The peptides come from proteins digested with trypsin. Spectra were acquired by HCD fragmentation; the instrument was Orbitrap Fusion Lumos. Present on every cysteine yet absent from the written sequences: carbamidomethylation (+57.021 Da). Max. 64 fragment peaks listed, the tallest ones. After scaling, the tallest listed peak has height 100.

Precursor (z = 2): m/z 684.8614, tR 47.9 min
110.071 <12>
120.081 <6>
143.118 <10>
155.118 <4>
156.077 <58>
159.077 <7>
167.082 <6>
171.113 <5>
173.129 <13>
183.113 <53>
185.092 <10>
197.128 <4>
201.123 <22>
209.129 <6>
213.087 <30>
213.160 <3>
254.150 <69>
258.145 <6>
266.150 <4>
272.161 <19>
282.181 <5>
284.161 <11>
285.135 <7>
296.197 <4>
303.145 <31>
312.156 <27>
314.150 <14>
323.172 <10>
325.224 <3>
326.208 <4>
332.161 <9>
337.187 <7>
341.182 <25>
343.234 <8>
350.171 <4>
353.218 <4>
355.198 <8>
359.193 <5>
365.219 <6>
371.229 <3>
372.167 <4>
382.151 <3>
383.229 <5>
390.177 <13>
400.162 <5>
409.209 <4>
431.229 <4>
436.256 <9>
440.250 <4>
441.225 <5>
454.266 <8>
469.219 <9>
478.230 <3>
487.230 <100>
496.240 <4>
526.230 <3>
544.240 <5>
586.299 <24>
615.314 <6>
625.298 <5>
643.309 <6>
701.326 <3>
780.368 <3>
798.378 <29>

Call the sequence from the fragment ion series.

Neutral precursor mass: 1367.708 Da, from m/z 684.8614 at charge 2+.

In the y series, reading runs from the C-terminus and begins at water plus a proton (19.018):
y1 156.077: +137.059 = H
y2 303.145: +147.068 = F
y3 390.177: +87.032 = S
y4 487.230: +97.053 = P
y5 586.299: +99.069 = V
y6 701.326: +115.027 = D
y7 798.378: +97.052 = P
MH+ minus the last y ion: 570.34 = a stretch that the mass alone does not identify

b ladder as read from the N-terminus, with a proton (1.007) as the base:
b2 201.123: +200.116 = a gap consistent with L/I + S, or T + V
b3 272.161: +71.038 = A
b4 371.229: +99.068 = V

b 371.229 plus y 798.378 differs from the neutral mass plus two protons by 200.12 = a gap consistent with L/I + S, or T + V

From these steps alone: [gap 200.116]AV[gap 200.12]PDVPSFH.

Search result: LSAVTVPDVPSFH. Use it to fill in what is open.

Gap 200.116 -> LS (200.116)
Gap 200.12 -> TV (200.116)
Its calculated mass is 1367.709 Da, and the precursor gives 1367.708.

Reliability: 99%
Assigned peaks:
ion	m/z
imm H	110.071
imm F	120.081
int(AV-CO)	143.118
y1	156.077
int(SA)	159.077
int(PS-H2O)	167.082
int(AV)	171.113
a2	173.129
b2-H2O	183.113
int(PS)	185.092
int(VP)	197.128
b2	201.123
int(PD)	213.087
b3-H2O	254.150
int(SAV)	258.145
int(VPS-H2O)	266.150
b3	272.161
int(VPS)	284.161
y2-H2O	285.135
y2	303.145
int(VPD)	312.156
int(PSF-H2O)	314.150
int(PSF)	332.161
a4	343.234
b4-H2O	353.218
int(SAVT)	359.193
b4	371.229
y3-H2O	372.167
y3	390.177
int(PDVP)	409.209
int(VPSF)	431.229
b5-H2O	454.266
y4-H2O	469.219
y4	487.230
int(PDVPS)	496.240
y5	586.299
int(PDVPSF)	643.309
y6	701.326
y7-H2O	780.368
y7	798.378